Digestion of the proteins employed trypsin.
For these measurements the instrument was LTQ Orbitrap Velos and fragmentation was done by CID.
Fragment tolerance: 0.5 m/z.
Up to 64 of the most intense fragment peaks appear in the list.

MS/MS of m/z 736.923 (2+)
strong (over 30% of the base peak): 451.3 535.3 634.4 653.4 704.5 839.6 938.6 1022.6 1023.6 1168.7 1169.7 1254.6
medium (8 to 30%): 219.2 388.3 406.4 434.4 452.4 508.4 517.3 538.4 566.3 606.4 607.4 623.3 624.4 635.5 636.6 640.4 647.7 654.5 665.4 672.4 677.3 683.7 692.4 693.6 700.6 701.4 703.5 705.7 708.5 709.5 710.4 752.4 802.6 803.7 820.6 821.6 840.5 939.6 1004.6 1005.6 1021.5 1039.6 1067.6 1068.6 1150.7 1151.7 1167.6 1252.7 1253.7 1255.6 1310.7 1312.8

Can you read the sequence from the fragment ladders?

The uncharged mass of the precursor at m/z 736.923 (2+) is 1471.831 Da.

y series, reading in from the C-terminus, initial value water plus a proton (19.018):
y1 451.3: +432.3 = K(+304.21)
y2 566.3: +115.0 = D
y3 653.4: +87.1 = S
y4 752.4: +99.0 = V
y5 839.6: +87.2 = S
y6 938.6: +99.0 = V
y7 1067.6: +129.0 = E
Beyond the last y ion, up to the whole peptide (MH+): 405.2 = T with the terminal +304.21

Reading from the N-terminal end, the b series starts at a proton (1.007):
b1 406.4: +405.4 = T with the terminal +304.21
b2 535.3: +128.9 = E
b3 634.4: +99.1 = V
b(n) 820.6: +186.2 = a gap (could be W, or A + D, or E + G, or S + V, in either order)
b(n) 1022.6: +202.0 = a gap (could be A + M, or D + S, or T + T, in either order)
Step from the last b ion to MH+ less water: 432.2 = K(+304.21)

The peptide that matches is (itraq8)-TEVSVSDK(itraq8), with a calculated mass of 1471.834 Da.

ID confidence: 0.99
Fragment ions: b1 = 406.4; y1-17 = 434.4; y1 = 451.3; y1+i = 452.4; b2-18 = 517.3; b2 = 535.3; y2 = 566.3; a3 = 606.4; b3 = 634.4; b3+i = 635.5; y3 = 653.4; y3+i = 654.5; b4-18 = 703.5; y4 = 752.4; b5-18 = 802.6; b5-18+i = 803.7; b5 = 820.6; b5+i = 821.6; y5 = 839.6; y5+i = 840.5; y6 = 938.6; y6+i = 939.6; b7-18 = 1004.6; b7-18+i = 1005.6; b7 = 1022.6; b7+i = 1023.6; y7 = 1067.6; y7+i = 1068.6